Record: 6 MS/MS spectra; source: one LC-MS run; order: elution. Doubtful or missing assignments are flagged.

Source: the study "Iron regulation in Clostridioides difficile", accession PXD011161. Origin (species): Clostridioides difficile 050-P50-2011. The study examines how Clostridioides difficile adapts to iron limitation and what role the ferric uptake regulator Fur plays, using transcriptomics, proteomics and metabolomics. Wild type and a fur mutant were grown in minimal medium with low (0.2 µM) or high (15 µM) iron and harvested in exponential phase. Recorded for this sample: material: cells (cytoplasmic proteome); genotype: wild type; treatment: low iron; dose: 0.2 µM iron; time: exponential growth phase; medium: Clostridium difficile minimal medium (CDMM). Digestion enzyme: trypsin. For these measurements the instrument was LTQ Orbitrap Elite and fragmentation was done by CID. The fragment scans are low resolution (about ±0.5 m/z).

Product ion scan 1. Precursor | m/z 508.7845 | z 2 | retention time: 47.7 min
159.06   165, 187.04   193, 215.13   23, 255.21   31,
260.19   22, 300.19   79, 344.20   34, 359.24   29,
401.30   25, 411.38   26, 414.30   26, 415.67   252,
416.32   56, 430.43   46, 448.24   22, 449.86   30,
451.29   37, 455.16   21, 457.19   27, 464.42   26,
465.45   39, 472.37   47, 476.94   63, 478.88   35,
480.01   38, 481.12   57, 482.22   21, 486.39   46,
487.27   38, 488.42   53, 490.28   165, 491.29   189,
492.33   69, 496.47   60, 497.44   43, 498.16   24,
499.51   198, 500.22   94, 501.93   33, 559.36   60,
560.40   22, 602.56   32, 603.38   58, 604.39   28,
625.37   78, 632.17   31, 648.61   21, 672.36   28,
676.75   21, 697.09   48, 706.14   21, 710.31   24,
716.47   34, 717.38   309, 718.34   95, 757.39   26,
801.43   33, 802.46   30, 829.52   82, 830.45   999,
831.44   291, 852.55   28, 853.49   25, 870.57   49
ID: SVLNN(deam)DIIK, secure, 98%
Peaks accounted for: 260.19 y2 | 603.38 y5 | 717.38 y6 | 830.45 y7 | 415.67 y7^2 | 187.04 b2 | 300.19 b3 | 414.30 b4 | 757.39 b7 | 870.57 b8 | 159.06 a2 | 499.51 precursor-H2O^2 | 604.39 y5 iso1 | 718.34 y6 iso1 | 831.44 y7 iso1

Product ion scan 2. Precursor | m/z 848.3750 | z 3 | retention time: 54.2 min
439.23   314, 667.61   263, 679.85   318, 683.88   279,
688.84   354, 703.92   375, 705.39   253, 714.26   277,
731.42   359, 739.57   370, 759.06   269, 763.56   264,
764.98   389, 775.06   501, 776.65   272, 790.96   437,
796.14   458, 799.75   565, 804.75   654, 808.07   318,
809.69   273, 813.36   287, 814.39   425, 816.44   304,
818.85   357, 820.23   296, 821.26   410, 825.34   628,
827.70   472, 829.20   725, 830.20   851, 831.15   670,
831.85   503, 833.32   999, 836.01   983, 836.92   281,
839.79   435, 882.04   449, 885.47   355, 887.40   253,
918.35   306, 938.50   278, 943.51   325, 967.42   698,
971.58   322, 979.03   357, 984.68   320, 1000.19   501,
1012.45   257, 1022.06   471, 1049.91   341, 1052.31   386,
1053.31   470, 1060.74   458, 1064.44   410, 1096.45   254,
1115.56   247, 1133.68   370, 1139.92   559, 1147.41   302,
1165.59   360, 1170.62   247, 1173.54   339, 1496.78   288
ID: VDSEKNYDITFDNDAM(ox)VEYTR at M+2, favoured, 70% / VDSEKNYDITFDN(deam)DAM(ox)VEYTR at M+1, outside chance, 30%
The 1 Da shift has two readings: isotope or deamidation.
Peaks accounted for (best match): 439.23 y3 | 814.39 y6 | 885.47 y7 | 1000.19 y8 | 688.84 y11^2 | 739.57 y12^2 | 796.14 y13^2 | 776.65 y19^3 | 1064.44 b9 | 714.26 b12^2 | 829.20 b14^2 | 1052.31 b18^2 | 1133.68 b19^2 | 1096.45 y9-H2O | 705.39 b12-H2O^2 | 820.23 b14-NH3^2 or b14-H2O^2

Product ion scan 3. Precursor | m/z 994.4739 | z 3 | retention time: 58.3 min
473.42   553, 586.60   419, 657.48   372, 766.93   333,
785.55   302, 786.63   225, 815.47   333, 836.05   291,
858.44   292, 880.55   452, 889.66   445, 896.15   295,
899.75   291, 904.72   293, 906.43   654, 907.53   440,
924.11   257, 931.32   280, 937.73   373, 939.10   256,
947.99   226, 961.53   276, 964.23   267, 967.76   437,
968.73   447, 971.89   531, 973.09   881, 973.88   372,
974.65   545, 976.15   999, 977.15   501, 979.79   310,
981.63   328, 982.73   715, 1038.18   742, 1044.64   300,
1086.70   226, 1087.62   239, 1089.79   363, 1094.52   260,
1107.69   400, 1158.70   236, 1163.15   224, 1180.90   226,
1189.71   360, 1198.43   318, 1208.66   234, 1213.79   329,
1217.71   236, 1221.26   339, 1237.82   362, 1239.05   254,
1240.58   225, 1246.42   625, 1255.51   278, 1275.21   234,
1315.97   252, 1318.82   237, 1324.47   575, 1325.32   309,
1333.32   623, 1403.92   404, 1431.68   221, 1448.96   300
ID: DKNGQYTVNSNNLGM(ox)QNDWQALGVAAR at M+1, favoured, 75% / DKN(deam)GQYTVNSNNLGM(ox)QNDWQALGVAAR, outside chance, 10%
The 1 Da shift has two readings: isotope or deamidation.
Peaks accounted for (best match): 473.42 y5 | 586.60 y6 | 657.48 y7 | 785.55 y8 | 971.89 y9 | 1086.70 y10 | 766.93 y14^2 | 880.55 y16^2 | 937.73 y17^2 | 1038.18 y19^2 | 1087.62 y20^2 | 906.43 b8 | 1107.69 b10 | 1448.96 b13 | 947.99 b17^2 | 1198.43 b21^2 | 1403.92 b26^2 | 1318.82 b12-NH3 | 939.10 b17-H2O^2 | 907.53 b8 iso1

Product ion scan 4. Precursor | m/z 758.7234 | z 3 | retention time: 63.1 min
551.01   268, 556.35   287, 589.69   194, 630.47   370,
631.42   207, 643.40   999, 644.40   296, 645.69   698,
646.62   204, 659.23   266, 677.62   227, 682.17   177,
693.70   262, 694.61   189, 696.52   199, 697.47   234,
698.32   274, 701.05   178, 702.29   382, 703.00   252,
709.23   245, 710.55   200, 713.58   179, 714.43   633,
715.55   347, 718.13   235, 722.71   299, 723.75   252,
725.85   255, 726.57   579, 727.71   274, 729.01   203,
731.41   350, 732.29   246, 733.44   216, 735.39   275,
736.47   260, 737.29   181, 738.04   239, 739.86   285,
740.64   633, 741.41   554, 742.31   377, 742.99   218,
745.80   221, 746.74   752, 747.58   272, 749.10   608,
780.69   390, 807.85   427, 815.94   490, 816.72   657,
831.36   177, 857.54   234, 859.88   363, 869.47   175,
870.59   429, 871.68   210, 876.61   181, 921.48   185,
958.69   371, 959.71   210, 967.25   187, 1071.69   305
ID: DYNKNNDDVVILGVASPNLGR at M+1, probable, 90%
Peaks accounted for: 556.35 y5 | 643.40 y6 | 714.43 y7 | 870.59 y9 | 645.69 b11^2 | 702.29 b12^2 | 780.69 b14^2 | 815.94 b15^2 | 859.88 b16^2 | 644.40 y6 iso1 | 715.55 y7 iso1 | 871.68 y9 iso1

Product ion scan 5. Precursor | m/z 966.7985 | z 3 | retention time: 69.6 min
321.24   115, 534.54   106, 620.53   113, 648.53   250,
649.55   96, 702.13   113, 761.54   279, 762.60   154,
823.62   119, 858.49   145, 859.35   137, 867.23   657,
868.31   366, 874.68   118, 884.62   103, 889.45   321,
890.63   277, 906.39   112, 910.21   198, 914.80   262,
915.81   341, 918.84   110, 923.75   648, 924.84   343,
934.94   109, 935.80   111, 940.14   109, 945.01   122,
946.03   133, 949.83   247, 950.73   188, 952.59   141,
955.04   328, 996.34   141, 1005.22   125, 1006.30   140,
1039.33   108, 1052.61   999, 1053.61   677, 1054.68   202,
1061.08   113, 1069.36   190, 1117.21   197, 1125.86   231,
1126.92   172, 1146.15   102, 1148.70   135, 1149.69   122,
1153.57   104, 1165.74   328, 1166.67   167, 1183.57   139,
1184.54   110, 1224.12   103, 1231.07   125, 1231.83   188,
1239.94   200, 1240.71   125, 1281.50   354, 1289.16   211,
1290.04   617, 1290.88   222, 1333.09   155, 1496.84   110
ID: KAFDTLM(ox)SQN(deam)SYSNEIYQLDLVSSK, uncertain, 50% / KAFDTLM(ox)SQ(deam)NSYSNEIYQLDLVSSK, uncertain, 40%
Localization is not certain.
Peaks accounted for (best match): 321.24 y3 | 761.54 y7 | 889.45 y8 | 1052.61 y9 | 1165.74 y10 | 823.62 b7 | 1153.57 b10 | 867.23 b15^2 | 923.75 b16^2 | 1183.57 b20^2 | 1290.04 b22^2 | 1333.09 b23^2 | 1148.70 y10-NH3 | 858.49 b15-H2O^2 | 1117.21 b19-H2O^2 | 762.60 y7 iso1 | 1053.61 y9 iso1 | 1149.69 y10-NH3 iso1 | 1166.67 y10 iso1

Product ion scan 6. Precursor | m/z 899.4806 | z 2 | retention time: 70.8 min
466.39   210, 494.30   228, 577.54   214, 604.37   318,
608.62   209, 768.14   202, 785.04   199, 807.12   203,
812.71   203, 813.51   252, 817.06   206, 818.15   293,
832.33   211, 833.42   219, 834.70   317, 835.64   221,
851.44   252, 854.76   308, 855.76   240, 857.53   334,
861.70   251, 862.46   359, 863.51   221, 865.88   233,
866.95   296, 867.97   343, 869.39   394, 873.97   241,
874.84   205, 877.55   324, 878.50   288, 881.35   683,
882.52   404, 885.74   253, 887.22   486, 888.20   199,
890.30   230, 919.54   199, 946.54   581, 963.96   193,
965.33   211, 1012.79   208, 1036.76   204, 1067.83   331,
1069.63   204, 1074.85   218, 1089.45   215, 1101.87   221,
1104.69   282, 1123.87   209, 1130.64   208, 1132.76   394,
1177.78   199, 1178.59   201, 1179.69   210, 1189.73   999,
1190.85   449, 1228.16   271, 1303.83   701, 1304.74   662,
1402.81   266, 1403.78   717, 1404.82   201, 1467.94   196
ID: APIIVNGWNDLSADAIK at M+1, secure, 99%
Peaks accounted for: 604.37 y6 | 832.33 y8 | 946.54 y9 | 1132.76 y10 | 1189.73 y11 | 1303.83 y12 | 1402.81 y13 | 494.30 b5 | 608.62 b6 | 851.44 b8 | 466.39 a5 | 890.30 precursor-H2O^2 | 1190.85 y11 iso1 | 1304.74 y12 iso1